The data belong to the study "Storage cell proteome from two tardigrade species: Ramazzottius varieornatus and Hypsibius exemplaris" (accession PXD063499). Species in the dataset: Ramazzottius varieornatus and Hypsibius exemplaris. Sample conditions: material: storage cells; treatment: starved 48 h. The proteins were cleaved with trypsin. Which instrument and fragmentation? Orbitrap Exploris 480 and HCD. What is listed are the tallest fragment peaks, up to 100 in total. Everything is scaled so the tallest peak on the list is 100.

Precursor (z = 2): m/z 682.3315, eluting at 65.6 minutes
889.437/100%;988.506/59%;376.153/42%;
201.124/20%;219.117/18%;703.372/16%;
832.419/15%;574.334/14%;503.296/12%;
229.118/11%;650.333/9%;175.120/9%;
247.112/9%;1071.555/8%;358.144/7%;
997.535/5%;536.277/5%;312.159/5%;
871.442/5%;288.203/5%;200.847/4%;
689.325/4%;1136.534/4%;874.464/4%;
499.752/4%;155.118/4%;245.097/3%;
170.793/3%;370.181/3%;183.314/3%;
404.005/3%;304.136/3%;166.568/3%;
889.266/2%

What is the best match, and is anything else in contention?
DLM[Oxidation]VGEEASQLR 99%

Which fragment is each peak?
175.120 -> y1, 201.124 -> a2, 219.117 -> internal M[Oxidation]V-28, 229.118 -> b2, 247.112 -> internal M[Oxidation]V, 288.203 -> y2, 358.144 -> b3-18, 376.153 -> b3, 503.296 -> y4, 574.334 -> y5, 650.333 -> p-64^2+, 703.372 -> y6, 832.419 -> y7, 871.442 -> y8-18, 889.437 -> y8, 988.506 -> y9

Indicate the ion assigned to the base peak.
The peak at m/z 889.437 is the ion y8, which here means the last 8 residues (GEEASQLR), charge 1+.

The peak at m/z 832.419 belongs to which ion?
m/z 832.419 is identified as y7, representing the last 7 residues (EEASQLR), charge 1+.

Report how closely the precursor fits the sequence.
We calculate m/z 682.3297, so the error is +2.6 ppm.

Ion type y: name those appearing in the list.
y1, y2, y4, y5, y6, y7, y8 and y9.